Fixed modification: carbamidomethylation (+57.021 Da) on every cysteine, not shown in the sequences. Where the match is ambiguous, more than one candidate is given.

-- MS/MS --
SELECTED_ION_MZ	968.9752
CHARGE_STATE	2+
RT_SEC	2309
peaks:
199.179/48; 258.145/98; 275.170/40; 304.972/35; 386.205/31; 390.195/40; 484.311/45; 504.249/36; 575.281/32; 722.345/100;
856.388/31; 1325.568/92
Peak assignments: y2 +QK 275.17 | y3 +D 390.20 | y4 +N 504.25 | y5 +A 575.28 | y6 +F 722.35 | y12 1325.57 | b4 484.31 | y2-NH3 258.15 | a2 199.18
Rank 1: LLKEGAGCGETVFANDQK - very likely
Modifications: only the fixed ones | Explained intensity: 85% | Bonds covered: 7 of 17 | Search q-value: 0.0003 | Protein's organism: Dreissena polymorpha | Measured neutral mass: 1935.936 Da | Order not shown by the fragments: L1-E4, G5-A6, G7-V12, Q17-K18

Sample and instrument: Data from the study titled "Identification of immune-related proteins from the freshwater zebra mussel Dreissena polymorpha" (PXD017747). The biological material was derived from Dreissena polymorpha. The digest was prepared with trypsin. Mass spectrometer: Q Exactive HF.